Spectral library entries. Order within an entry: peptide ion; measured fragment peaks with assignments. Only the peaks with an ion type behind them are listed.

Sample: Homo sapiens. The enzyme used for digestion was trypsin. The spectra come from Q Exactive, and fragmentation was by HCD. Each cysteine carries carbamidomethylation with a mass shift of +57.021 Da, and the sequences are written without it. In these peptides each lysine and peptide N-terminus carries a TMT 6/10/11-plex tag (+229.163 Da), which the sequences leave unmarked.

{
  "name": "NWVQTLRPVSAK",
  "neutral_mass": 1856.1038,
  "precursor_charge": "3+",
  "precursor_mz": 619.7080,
  "productMz": [159.092, 169.133, 187.144, 197.128, 215.139, 230.170, 316.218, 344.213, 376.275, 447.312, 500.329, 502.298, 530.292, 534.345, 564.329, 601.363, 614.037, 629.361, 633.413, 664.416, 664.918, 730.466, 840.457, 858.470, 869.538, 971.551, 1110.625],
  "y": [80, 128, 73, 62, 52, 1000, 134, 433, 321, 140, 56, 158, 393, 426, 190, 92, 68, 321, 127, 72, 92, 682, 69, 147, 99, 58, 93],
  "ion": ["immonium W", "int. PV-CO", "int. TL-CO", "int. PV", "int. TL", "intact tag", "a1", "b1", "y1", "y2", "y7++", "a2", "b2", "y3", "b7++", "a3", "p-NH3+++", "b3", "y4", "y10++", "y10++ isotope", "y5", "b5-H2O", "b5", "y6-NH3", "b6", "b7-NH3"]
}
Reliability: 0.99

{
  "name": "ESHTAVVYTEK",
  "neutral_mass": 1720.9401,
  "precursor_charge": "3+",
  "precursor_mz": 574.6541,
  "productMz": [136.076, 173.092, 230.170, 292.155, 333.674, 342.679, 359.213, 369.192, 376.276, 378.198, 418.249, 418.727, 427.732, 446.245, 505.319, 555.310, 583.304, 606.366, 684.348, 737.378, 751.420, 755.388, 769.429, 826.463, 854.460, 868.497, 967.567],
  "y": [122, 34, 359, 473, 1000, 648, 95, 559, 424, 570, 30, 53, 164, 153, 253, 55, 179, 389, 57, 35, 41, 114, 354, 31, 67, 168, 39],
  "ion": ["immonium Y", "int. TA", "intact tag", "b3++", "b4-H2O++", "b4++", "b1", "b5-H2O++", "y1", "b5++", "a2", "b6-H2O++", "b6++", "b2", "y2", "a3", "b3", "y3", "b4", "b5-H2O", "y4-H2O", "b5", "y4", "a6", "b6", "y5", "y6"]
}
Reliability: 0.99

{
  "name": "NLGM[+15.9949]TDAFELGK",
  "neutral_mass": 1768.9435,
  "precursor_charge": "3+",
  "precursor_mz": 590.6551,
  "productMz": [120.081, 191.118, 199.072, 217.082, 219.113, 230.170, 249.123, 277.118, 288.119, 316.218, 344.213, 376.276, 429.302, 433.297, 457.297, 496.272, 514.319, 546.381, 597.358, 657.414, 661.354, 675.424, 813.431, 822.495, 877.429, 884.466, 920.471, 948.466, 1160.585],
  "y": [483, 47, 27, 62, 24, 287, 61, 84, 32, 25, 162, 233, 54, 1000, 167, 26, 415, 409, 60, 59, 173, 190, 258, 63, 216, 111, 23, 227, 27],
  "ion": ["immonium F", "int. AF-CO", "int. TD-H2O", "int. TD", "int. AF", "intact tag", "int. FE-CO", "int. FE", "int. TDA", "a1", "b1", "y1", "a2", "y2", "b2", "y7-NH3++", "b3", "y3", "b4-CH4SO", "y4-H2O", "b4", "y4", "b6-CH4SO", "y5", "b6", "b7-CH4SO", "a7", "b7", "b9-CH4SO"]
}
Reliability: 0.99

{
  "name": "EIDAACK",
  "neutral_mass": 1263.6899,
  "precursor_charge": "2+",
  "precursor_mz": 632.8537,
  "productMz": [133.043, 230.170, 331.217, 359.212, 376.276, 472.297, 536.304, 587.323, 658.365, 678.379, 729.395, 793.405, 906.495],
  "y": [53, 1000, 214, 281, 255, 61, 130, 383, 146, 181, 75, 61, 77],
  "ion": ["immonium C(cam)", "intact tag", "a1", "b1", "y1", "b2", "y2", "b3", "b4", "y4", "b5", "y5", "y6"]
}
Reliability: 0.99